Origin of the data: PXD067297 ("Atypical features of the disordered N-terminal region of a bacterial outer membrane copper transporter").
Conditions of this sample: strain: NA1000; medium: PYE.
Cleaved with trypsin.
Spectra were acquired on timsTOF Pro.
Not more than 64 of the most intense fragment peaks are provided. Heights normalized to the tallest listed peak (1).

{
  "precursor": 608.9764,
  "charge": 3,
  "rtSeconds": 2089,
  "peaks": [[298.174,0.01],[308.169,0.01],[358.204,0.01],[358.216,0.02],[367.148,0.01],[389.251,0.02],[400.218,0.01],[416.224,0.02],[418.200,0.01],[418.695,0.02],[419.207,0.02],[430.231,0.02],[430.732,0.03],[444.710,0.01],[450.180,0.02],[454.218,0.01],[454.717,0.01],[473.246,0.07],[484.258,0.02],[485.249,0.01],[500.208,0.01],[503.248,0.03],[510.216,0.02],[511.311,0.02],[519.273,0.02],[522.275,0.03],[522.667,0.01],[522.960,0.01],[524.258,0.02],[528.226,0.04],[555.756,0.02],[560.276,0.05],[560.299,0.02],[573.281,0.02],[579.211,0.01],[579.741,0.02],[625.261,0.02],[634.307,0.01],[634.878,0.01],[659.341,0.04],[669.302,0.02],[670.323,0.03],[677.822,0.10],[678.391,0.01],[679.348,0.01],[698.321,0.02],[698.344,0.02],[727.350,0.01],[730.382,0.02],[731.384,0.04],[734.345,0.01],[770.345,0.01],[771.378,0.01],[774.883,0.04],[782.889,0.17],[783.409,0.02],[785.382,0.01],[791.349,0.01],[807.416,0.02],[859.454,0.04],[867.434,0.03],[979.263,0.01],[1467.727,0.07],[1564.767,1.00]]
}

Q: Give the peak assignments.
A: 298.174 is int PLS, 308.169 is int AVH, 358.216 is b_3, 416.224 is y_4, 473.246 is y_5, 519.273 is y_11²⁺, 528.226 is int PLSDD, 560.276 is y_6, 634.307 is y_13²⁺, 659.341 is y_7, 669.302 is y_14-NH3²⁺, 677.822 is y_14²⁺, 730.382 is y_8, 782.889 is y_16²⁺, 867.434 is y_9, 1467.727 is y_15, 1564.767 is y_16

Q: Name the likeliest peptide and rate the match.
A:
* FLPLSDDAVHAVSGPSGR (99%)